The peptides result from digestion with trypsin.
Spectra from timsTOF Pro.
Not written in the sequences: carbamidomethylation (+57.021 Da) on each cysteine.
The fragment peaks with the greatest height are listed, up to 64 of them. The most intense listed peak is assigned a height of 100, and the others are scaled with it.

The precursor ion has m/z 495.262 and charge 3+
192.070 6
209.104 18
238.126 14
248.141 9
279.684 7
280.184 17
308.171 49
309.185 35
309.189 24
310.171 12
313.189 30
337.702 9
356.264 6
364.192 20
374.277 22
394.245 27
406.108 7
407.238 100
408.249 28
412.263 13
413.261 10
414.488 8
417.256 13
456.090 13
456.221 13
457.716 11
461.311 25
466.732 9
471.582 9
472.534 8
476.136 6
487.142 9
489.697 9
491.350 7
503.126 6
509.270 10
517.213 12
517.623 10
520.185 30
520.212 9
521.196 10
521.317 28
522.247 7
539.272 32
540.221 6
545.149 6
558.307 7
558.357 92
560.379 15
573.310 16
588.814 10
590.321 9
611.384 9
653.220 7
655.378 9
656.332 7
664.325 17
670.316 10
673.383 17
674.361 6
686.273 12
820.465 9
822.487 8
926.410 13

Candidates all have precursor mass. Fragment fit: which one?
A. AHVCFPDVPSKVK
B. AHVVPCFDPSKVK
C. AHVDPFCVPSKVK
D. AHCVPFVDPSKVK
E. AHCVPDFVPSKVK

Option B. Count of matched b and y ions: 8 for A, 13 for B, 8 for C, 7 for D and 6 for E.

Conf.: very high, 99%
Annotation: y3+ = 374.277, y4+ = 461.311, y5+ = 558.357, y5++ = 279.684, y6+ = 673.383, y7+ = 820.465, y9++ = 539.272, y10++ = 588.814, y12+++ = 471.582, b2+ = 209.104, b3+ = 308.171, b4+ = 407.238, b6+ = 664.325, b8+ = 926.410, y3-H2O+ = 356.264, y6-H2O+ = 655.378, internal-PSK = 313.189, internal-PCFD = 520.185